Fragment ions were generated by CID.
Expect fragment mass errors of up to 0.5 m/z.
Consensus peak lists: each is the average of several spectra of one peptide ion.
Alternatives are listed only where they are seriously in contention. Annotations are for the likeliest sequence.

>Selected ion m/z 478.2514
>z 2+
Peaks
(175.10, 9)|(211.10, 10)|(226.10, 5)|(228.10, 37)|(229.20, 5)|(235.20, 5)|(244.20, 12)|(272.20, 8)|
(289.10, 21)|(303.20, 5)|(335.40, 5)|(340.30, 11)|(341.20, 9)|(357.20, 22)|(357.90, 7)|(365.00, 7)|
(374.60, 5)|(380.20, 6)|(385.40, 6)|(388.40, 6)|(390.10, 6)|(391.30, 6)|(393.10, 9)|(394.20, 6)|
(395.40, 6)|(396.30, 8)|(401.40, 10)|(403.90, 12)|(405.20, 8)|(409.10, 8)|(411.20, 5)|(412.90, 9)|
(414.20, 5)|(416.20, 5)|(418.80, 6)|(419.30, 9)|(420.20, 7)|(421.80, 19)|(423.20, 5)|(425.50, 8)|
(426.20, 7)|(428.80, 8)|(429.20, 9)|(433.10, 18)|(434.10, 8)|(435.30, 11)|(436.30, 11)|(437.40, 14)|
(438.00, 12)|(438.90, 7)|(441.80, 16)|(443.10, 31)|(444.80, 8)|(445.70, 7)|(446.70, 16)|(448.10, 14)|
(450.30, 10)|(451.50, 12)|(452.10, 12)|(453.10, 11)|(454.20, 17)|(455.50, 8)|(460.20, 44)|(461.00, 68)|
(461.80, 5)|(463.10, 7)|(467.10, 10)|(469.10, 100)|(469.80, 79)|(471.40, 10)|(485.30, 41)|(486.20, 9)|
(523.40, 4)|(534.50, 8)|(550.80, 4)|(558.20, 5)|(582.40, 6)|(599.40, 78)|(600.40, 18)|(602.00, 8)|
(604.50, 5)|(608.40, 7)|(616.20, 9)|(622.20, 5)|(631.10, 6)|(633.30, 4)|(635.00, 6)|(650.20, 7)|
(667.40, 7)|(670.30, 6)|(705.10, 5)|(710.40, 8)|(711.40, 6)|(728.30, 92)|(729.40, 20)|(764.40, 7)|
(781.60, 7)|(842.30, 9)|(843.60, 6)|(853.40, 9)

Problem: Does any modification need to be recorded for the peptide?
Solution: No reportable modification.

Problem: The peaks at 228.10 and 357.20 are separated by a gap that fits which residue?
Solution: Measured gap 129.10 versus residue mass 129.04: a match to glutamate (E).

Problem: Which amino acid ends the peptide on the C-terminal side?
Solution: Arginine, R.

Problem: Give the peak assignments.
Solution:
469.10 → prec-H2O²⁺
728.30 → y6
599.40 → y5
485.30 → y4
228.10 → b2
357.20 → b3
289.10 → y2
729.40 → y6 iso1
421.80 → y7²⁺
600.40 → y5 iso1
454.20 → b4-NH3
211.10 → b2-NH3
486.20 → y4 iso1
175.10 → y1
842.30 → y7
710.40 → y6-H2O
764.40 → b7-NH3
667.40 → b6

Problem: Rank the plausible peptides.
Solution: LNENPVNR - almost certain